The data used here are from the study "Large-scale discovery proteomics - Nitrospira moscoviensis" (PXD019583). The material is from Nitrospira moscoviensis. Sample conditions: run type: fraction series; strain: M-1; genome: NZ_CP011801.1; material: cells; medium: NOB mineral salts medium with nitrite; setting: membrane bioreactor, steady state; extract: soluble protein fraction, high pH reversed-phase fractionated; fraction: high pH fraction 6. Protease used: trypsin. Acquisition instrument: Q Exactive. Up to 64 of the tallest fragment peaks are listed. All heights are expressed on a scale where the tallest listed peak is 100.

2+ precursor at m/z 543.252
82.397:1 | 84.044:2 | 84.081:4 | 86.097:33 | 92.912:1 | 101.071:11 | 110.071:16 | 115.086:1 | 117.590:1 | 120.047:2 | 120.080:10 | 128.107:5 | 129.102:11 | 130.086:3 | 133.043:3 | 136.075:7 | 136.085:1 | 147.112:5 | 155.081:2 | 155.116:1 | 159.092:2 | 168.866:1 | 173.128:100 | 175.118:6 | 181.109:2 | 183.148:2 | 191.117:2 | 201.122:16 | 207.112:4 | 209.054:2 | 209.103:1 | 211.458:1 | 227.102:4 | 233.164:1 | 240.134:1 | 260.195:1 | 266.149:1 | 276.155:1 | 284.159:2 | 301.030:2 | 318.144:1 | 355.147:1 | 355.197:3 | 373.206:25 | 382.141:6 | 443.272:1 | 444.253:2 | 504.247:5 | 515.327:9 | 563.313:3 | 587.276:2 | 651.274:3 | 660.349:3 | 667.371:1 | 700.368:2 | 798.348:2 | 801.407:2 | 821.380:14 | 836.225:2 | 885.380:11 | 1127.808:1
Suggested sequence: TVSFM(+15.99)MPEK - confident
Molecular formula: C47H76N10O15S2
Theoretical neutral mass: 1084.4933 Da
Intensity explained: 60%
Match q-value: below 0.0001
Protein match: Plastocyanin-like domain-containing protein (NITMOv2_3660, A0A0K2GHG0)
Protein positions: 1041-1049
Taxon: Nitrospira moscoviensis
Fragment ions: 84.044: imm E-H2O, 84.081: imm K-NH3, 120.080: imm F, 129.102: y1-H2O, 130.086: y1-NH3, 147.112: y1, 173.128: a2, 201.122: b2, 227.102: int. PE, 276.155: y2, 355.197: y3-H2O, 373.206: y3, 382.141: int. SFM(+15.99), 504.247: y4, 651.274: y5, 798.348: y6, 821.380: y7-CH4SO, 885.380: y7